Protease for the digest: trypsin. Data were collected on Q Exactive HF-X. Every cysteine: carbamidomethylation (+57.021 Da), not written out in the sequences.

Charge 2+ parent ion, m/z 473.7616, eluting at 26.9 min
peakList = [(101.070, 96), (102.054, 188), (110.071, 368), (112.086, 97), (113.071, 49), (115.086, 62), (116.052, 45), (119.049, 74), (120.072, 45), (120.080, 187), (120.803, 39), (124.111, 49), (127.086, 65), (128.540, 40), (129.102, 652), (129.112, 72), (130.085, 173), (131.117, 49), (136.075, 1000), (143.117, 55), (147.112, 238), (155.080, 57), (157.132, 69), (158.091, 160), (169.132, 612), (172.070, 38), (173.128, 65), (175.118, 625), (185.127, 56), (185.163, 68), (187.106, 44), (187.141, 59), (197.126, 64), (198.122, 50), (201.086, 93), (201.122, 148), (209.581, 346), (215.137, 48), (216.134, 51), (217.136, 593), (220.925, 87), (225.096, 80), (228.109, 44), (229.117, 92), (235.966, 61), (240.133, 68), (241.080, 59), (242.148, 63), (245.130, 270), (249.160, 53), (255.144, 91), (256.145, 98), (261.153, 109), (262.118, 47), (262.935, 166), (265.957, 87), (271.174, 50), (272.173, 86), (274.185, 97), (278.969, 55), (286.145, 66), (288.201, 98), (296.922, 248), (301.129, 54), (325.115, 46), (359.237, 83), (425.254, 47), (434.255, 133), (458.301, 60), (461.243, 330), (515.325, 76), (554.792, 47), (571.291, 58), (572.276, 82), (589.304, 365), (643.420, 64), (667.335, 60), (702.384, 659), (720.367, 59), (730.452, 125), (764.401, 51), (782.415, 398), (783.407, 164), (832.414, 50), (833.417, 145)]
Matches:
- LMLQSAQR (99%)
PTMs: none | Formula: C39H71N13O12S | Calculated mass: 945.5066 Da | Cleavages seen: 5 of 7 | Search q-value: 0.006 | Stretches of unproven order: S5-Q7
Fragment assignments: {"Imm-Q": 101.07, "Imm-R-NH3": 112.09, "Imm-R": 129.11, "y1-NH3": 158.09, "y1": 175.12, "a2": 217.14, "b2": 245.13, "y2-NH3": 286.15, "y4": 461.24, "y5-H2O": 571.29, "y5-NH3": 572.28, "y5": 589.30, "y6": 702.38, "y7": 833.42}